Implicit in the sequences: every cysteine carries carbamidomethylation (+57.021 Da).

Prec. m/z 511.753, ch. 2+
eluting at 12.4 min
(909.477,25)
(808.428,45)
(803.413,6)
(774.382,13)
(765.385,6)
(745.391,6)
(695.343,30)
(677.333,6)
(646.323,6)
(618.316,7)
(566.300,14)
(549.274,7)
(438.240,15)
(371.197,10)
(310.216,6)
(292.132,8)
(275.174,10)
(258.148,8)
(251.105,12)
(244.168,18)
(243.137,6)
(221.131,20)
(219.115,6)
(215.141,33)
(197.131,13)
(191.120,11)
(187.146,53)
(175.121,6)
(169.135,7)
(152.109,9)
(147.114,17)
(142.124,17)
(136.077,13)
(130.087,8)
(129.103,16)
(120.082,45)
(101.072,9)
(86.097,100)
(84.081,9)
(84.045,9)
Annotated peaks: no assignments
Candidate: no reliable match

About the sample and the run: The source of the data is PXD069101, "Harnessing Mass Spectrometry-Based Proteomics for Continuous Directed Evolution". The sample originates from Saccharomyces cerevisiae. Sample conditions: method: nano C18 LC, Orbitrap Fusion DDA, label-free. The protease used was trypsin. Fragmentation was carried out by HCD.